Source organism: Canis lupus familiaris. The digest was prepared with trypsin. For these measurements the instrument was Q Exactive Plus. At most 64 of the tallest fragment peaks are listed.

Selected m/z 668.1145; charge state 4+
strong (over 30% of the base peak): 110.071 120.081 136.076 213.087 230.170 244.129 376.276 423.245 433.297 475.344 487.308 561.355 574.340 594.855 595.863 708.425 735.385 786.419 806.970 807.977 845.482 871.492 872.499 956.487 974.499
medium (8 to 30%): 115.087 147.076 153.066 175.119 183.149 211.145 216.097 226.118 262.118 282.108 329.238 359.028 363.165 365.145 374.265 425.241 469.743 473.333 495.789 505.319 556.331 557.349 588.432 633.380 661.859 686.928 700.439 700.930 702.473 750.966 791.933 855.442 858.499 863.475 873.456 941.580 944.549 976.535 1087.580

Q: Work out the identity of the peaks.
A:
- 110.071: imm. H
- 120.081: imm. F
- 136.076: imm. Y
- 213.087: int. PD
- 216.097: int. NT
- 230.170: intact tag
- 262.118: int. FN
- 363.165: int. FNT
- 376.276: y(1)+
- 423.245: y(5)++
- 433.297: y(2)+
- 487.308: b(3)+
- 556.331: b(4)-H2O+
- 561.355: y(3)+
- 574.340: b(4)+
- 661.859: y(9)++
- 708.425: y(4)+
- 735.385: y(10)++
- 786.419: b(6)+
- 791.933: y(11)++
- 845.482: y(5)+
- 855.442: b(7)-H2O+
- 873.456: b(7)+
- 944.549: y(6)+
- 956.487: b(8)-H2O+
- 974.499: b(8)+
- 1087.580: b(9)+

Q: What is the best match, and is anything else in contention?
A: [+229.1629]-SGISPDSTLLFNTYVHFQGK[+229.1629] (confident)